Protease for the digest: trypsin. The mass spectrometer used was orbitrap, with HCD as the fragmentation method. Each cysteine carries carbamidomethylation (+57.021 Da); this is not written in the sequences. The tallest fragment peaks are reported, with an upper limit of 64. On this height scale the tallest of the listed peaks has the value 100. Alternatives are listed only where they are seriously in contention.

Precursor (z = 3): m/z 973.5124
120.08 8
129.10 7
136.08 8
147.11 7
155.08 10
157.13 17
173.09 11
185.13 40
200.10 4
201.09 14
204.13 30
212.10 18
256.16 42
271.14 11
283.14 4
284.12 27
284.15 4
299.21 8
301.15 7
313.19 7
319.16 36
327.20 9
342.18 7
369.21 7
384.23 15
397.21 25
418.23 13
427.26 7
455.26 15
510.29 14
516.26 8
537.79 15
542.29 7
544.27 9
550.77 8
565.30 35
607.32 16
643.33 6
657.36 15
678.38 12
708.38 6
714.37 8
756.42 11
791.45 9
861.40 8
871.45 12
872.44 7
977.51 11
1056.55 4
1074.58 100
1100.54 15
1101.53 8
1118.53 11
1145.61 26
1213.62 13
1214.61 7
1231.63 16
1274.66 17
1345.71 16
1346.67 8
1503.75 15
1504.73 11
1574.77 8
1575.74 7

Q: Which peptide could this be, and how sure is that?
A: ALAAGASTAM[Oxidation]LGSLLAGTAEAPGELIFVN[Deamidated]GK
Confidence: 0.99

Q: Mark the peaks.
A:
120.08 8 Imm-F
129.10 7 y1-H2O
136.08 8 unknown
147.11 7 y1
155.08 10 int PG
157.13 17 a2
173.09 11 int TA
185.13 40 b2
200.10 4 int AAG
201.09 14 int AE
204.13 30 y2
212.10 18 unknown
256.16 42 b3
271.14 11 int AAGA
283.14 4 unknown
284.12 27 int PGE
284.15 4 unknown
299.21 8 a4
301.15 7 y3-H2O
313.19 7 int LAAG
319.16 36 y3
327.20 9 b4
342.18 7 unknown
369.21 7 unknown
384.23 15 b5
397.21 25 int PGEL
418.23 13 y4
427.26 7 a6
455.26 15 b6
510.29 14 int PGELI
516.26 8 unknown
537.79 15 y10^2
542.29 7 b7
544.27 9 unknown
550.77 8 unknown
565.30 35 y5
607.32 16 unknown
643.33 6 b8
657.36 15 int PGELIF
678.38 12 y6
708.38 6 unknown
714.37 8 b9
756.42 11 unknown
791.45 9 y7
861.40 8 b10
871.45 12 unknown
872.44 7 unknown
977.51 11 y9
1056.55 4 y10-H2O
1074.58 100 y10
1100.54 15 b13-H2O
1101.53 8 unknown
1118.53 11 b13
1145.61 26 y11
1213.62 13 b14-H2O
1214.61 7 unknown
1231.63 16 b14
1274.66 17 y12
1345.71 16 y13
1346.67 8 unknown
1503.75 15 y15
1504.73 11 unknown
1574.77 8 unknown
1575.74 7 unknown